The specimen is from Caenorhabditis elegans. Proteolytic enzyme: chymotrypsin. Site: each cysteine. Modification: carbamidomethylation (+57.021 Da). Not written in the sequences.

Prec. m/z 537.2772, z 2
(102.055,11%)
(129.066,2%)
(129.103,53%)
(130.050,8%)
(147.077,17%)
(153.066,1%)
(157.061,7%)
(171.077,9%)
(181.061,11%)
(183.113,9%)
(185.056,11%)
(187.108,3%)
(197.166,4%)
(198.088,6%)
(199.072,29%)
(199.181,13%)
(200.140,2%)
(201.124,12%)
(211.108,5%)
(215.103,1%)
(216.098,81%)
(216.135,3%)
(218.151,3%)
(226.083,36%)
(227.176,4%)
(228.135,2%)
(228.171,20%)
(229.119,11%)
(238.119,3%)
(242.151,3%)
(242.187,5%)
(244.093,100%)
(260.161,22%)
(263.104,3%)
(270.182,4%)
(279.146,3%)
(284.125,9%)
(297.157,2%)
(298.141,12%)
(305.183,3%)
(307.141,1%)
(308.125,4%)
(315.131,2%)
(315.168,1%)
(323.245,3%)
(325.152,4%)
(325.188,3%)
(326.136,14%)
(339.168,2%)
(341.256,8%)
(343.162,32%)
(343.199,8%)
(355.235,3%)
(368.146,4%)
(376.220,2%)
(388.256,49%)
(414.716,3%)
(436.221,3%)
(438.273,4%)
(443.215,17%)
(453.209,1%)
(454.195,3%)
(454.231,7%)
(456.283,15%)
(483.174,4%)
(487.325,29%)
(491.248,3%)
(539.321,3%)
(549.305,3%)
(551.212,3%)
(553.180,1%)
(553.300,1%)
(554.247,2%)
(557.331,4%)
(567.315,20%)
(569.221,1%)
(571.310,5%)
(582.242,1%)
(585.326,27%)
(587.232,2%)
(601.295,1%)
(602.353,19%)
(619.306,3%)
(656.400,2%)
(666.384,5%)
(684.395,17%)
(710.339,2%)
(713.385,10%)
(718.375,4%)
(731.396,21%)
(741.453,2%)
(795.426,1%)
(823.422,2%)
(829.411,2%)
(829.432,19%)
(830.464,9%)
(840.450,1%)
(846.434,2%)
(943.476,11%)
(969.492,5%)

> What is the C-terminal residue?
Glutamine, i.e. Q.

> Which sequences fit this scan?
NEVEDVKIQ
ID confidence: 0.99

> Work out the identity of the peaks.
147.077 [y1], 260.161 [y2], 388.256 [y3], 487.325 [y4], 602.353 [y5], 731.396 [y6], 830.464 [y7], 244.093 [b2], 343.162 [b3], 587.232 [b5], 129.066 [y1-H2O], 130.050 [y1-NH3], 242.151 [y2-H2O], 585.326 [y5-NH3], 713.385 [y6-H2O], 226.083 [b2-H2O], 325.152 [b3-H2O], 326.136 [b3-NH3], 454.195 [b4-H2O], 569.221 [b5-H2O], 216.098 [a2], 315.168 [a3], 187.108 [internal DV-CO], 201.124 [internal EV-CO], 211.108 [internal EV-H2O], 215.103 [internal DV], 228.171 [internal VK], 229.119 [internal EV], 242.187 [internal KI], 341.256 [internal VKI], 343.199 [internal DVK], 443.215 [internal VEDV], 456.283 [internal DVKI], 102.055 [immonium E]

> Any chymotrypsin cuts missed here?
None were missed.

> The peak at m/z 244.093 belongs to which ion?
Ion b2 is the peak at m/z 244.093: the first 2 residues (NE), charge 1+.

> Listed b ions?
b2, b3 and b5.

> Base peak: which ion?
m/z 244.093 is assigned as b2, that is, the first 2 residues (NE), charge 1+.